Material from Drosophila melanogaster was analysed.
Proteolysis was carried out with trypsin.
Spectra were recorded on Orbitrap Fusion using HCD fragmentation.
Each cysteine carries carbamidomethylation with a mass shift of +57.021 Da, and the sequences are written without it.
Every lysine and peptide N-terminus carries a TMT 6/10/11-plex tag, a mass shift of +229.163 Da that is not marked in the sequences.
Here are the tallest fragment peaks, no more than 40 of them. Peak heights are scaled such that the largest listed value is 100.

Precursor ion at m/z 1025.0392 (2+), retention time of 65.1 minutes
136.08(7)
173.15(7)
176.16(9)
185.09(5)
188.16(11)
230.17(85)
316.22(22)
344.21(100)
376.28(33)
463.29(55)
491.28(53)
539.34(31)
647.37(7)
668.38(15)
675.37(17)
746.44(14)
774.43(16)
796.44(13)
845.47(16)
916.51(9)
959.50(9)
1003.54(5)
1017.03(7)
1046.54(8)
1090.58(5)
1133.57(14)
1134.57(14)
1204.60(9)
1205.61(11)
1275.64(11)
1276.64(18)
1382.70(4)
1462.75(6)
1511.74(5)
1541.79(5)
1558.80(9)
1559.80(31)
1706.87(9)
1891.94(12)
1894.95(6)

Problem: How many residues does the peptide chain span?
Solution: It has 14 residues.

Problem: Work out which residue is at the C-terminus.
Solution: K, lysine.

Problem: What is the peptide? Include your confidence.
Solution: NFPSVAASSYQEYK
Probability: 0.99

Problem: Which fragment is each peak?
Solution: 376.28 is y1, 539.34 is y2, 668.38 is y3, 796.44 is y4, 959.50 is y5, 1046.54 is y6, 1133.57 is y7, 1204.60 is y8, 1275.64 is y9, 1558.80 is y12, 344.21 is b1, 491.28 is b2, 675.37 is b4, 774.43 is b5, 845.47 is b6, 916.51 is b7, 1003.54 is b8, 1090.58 is b9, 316.22 is a1, 463.29 is a2, 647.37 is a4, 746.44 is a5, 185.09 is internal-PS, 136.08 is Imm-Y, 230.17 is tag ion, 1134.57 is y7 isotope, 1205.61 is y8 isotope

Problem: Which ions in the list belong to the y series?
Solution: y1, y2, y3, y4, y5, y6, y7, y8, y9 and y12.